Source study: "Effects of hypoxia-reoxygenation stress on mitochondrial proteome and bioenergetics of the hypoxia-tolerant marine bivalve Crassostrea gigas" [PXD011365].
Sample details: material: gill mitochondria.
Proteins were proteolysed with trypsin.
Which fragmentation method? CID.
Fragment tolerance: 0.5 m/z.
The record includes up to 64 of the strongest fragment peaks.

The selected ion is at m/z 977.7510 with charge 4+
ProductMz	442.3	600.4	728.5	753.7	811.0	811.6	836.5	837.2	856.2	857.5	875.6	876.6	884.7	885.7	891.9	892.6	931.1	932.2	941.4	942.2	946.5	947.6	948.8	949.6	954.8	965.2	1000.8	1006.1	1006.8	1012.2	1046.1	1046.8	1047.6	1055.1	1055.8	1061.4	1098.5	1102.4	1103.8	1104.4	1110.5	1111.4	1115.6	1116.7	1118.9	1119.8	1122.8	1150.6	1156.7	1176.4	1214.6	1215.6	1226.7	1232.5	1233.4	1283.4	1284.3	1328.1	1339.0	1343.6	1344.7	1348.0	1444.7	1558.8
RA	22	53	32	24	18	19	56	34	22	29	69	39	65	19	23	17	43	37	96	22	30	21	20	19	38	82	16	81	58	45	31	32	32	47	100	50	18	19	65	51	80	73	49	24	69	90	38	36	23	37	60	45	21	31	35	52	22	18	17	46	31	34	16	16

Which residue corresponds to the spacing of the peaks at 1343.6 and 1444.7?
A gap of 101.1 fits threonine (T), residue mass 101.0.

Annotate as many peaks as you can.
{"442.3": "y4", "600.4": "y6", "728.5": "y7", "875.6": "y8", "946.5": "y9", "753.7": "y14++", "811.0": "y15++", "884.7": "y16++", "941.4": "y17++", "1055.1": "y19++", "1283.4": "y23++", "856.2": "y23+++", "1348.0": "y24++", "857.5": "b7", "1115.6": "b9", "1214.6": "b10", "1343.6": "b11", "1444.7": "b12", "1558.8": "b13", "836.5": "b14++", "965.2": "b16++", "931.1": "b23+++", "954.8": "b24+++", "1103.8": "b28+++", "1122.8": "b29+++", "1118.9": "y20++ or y11", "1156.7": "b30+++ or y30+++", "876.6": "y8 13C", "947.6": "y9 13C", "1116.7": "b9 13C", "1215.6": "b10 13C", "1344.7": "b11 13C"}

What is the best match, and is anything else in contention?
DVILREMEEVETNLQEVIFDHLHATAFQGTPLGR (very strong)

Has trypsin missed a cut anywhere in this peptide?
Cleavage did not occur after R5; the total is 1.

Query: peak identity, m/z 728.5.
That peak, m/z 728.5, is y7: the last 7 residues (QGTPLGR), charge 1+.

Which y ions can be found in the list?
y4, y6, y7, y8, y9, y14, y15, y16, y17, y19, y23 and y24.

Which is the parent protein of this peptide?
Mitochondrial-processing peptidase subunit beta (A0A8W8LKQ2), residues 161 to 194; number of other genes with the same peptide: 4.